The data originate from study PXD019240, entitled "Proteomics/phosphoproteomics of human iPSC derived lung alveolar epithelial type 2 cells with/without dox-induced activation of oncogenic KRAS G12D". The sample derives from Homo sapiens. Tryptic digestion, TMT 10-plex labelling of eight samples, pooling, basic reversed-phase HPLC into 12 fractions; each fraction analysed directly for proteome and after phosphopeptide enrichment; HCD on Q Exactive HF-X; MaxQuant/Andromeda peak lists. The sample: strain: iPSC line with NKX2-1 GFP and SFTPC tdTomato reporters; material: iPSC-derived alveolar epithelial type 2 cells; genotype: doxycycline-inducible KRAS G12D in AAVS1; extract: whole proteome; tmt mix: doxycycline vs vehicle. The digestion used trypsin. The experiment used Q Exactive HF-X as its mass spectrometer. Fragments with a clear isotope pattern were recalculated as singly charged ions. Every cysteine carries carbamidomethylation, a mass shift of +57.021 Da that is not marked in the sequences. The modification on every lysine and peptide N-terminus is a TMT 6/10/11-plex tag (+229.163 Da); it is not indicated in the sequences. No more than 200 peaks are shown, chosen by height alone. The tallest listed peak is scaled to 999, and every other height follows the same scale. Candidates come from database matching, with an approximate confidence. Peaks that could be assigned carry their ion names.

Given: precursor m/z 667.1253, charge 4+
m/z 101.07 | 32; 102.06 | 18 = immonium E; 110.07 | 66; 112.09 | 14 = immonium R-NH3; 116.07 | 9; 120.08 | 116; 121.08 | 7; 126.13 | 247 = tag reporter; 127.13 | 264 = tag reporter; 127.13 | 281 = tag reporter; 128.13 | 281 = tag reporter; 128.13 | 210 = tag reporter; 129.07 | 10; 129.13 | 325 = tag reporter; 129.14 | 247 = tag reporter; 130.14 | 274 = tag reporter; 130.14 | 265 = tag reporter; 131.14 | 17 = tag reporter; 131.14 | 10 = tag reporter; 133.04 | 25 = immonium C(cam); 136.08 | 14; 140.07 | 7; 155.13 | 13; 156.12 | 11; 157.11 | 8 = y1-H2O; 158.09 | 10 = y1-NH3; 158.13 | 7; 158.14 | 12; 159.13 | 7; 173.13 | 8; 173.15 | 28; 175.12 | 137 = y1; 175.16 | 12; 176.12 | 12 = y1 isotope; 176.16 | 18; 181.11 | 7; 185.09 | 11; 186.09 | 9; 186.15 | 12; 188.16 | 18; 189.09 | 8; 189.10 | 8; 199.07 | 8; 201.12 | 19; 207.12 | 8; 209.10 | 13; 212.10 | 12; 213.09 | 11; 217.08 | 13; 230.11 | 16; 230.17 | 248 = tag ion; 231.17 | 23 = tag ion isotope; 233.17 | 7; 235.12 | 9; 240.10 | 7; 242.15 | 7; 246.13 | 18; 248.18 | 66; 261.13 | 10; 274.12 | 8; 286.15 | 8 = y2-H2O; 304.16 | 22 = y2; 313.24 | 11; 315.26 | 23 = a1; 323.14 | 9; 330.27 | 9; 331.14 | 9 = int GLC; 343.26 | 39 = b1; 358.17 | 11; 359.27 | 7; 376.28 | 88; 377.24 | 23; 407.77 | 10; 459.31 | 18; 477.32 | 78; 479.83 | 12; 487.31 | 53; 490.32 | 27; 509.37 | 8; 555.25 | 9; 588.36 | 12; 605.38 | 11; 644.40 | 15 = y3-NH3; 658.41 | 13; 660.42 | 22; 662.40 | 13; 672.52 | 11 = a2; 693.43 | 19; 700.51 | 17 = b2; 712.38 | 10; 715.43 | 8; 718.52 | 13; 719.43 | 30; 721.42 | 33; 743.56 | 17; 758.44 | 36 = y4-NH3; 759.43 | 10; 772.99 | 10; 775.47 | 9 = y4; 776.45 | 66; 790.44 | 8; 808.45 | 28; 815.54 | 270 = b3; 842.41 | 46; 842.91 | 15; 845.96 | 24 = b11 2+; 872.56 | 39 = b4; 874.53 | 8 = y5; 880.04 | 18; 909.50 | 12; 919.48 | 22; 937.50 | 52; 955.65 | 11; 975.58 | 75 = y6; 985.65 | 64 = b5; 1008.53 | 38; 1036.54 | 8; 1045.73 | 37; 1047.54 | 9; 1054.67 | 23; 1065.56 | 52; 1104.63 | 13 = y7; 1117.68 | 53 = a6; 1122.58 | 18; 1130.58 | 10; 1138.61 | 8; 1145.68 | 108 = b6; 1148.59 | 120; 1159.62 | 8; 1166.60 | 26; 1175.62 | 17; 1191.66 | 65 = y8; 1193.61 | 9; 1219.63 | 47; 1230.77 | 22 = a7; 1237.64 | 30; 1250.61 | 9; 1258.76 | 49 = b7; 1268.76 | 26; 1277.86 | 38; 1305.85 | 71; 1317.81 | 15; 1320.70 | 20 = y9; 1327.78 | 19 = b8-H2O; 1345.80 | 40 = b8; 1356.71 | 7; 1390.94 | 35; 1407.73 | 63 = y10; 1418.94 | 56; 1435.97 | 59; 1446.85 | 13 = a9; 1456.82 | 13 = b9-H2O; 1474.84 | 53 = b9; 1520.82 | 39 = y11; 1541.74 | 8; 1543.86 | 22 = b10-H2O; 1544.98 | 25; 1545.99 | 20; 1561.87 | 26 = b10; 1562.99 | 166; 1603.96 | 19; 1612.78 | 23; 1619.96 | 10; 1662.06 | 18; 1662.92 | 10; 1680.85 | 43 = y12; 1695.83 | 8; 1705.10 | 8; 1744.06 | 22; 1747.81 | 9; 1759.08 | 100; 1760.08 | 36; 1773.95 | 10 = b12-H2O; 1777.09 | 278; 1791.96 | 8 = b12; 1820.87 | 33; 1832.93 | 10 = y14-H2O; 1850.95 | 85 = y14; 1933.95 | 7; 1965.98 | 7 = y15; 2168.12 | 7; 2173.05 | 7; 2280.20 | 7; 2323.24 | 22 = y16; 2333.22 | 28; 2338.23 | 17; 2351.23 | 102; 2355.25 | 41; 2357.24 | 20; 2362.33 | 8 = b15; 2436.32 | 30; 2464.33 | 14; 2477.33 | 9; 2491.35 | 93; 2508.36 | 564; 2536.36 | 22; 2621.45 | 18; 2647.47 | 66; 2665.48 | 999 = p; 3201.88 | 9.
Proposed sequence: LKDGLCLSESETVNKER [confident, 99%]
Monoisotopic mass: 2664.4725 Da; Mass error: -0.2 ppm; Explained intensity: 56%; Bond coverage: 15 of 16; Precursor neutral mass: 2664.472 Da; Order taken from the database: N14-K15